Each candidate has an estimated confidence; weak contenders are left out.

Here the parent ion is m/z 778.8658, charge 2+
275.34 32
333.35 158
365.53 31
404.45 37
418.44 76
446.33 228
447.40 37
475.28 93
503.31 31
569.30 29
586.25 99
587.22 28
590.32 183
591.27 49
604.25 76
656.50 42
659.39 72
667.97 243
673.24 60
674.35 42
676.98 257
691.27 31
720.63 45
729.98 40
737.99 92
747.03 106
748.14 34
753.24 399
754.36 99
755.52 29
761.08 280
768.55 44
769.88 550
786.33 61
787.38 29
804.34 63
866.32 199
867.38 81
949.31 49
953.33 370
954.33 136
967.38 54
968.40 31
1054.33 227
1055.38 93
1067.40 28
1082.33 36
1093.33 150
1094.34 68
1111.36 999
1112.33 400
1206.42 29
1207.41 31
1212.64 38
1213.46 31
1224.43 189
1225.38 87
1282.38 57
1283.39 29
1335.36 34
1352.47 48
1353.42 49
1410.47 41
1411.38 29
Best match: GM(+15.99)QIGTSLYDAEGAK - 99%
Modified residues: oxidation on M2
Calculated mass: 1555.7188 Da
Share of listed intensity explained: 81%
Protein: Phosphoglycerate kinase (BEMITA_LOCUS3246, A0A7S5HFZ0)
Residues: 248-262
Species: Bemisia tabaci
Precursor neutral mass: 1555.717 Da
Order taken from the database: G1-M2, A11-E12, G13-A14
What each peak is:
475.28  y(5)
590.32  y(6)
753.24  y(7)
866.32  y(8)
953.33  y(9)
1054.33  y(10)
1111.36  y(11)
1224.43  y(12)
1352.47  y(13)
676.98  y(13)(2+)
446.33  b(4)
503.31  b(5)
604.25  b(6)
691.27  b(7)
804.34  b(8)
967.38  b(9)
1082.33  b(10)
1282.38  b(12)
1410.47  b(14)
1093.33  y(11)-H2O
1206.42  y(12)-H2O
1207.41  y(12)-NH3
667.97  y(13)-H2O(2+)
586.25  b(6)-H2O
673.24  b(7)-H2O
786.33  b(8)-H2O
949.31  b(9)-H2O
769.88  precursor-H2O(2+)
447.40  b(4) iso1
591.27  y(6) iso1
754.36  y(7) iso1
867.38  y(8) iso1
954.33  y(9) iso1
968.40  b(9) iso1
1055.38  y(10) iso1
1112.33  y(11) iso1
1225.38  y(12) iso1
1283.39  b(12) iso1
1353.42  y(13) iso1
1411.38  b(14) iso1

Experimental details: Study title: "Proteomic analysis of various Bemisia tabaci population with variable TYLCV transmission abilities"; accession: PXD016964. The sample originates from Bemisia tabaci. Proteins were subjected to digestion with trypsin. The measurements were made on LTQ Orbitrap Velos. MS2 resolution: low (0.5 m/z tolerance).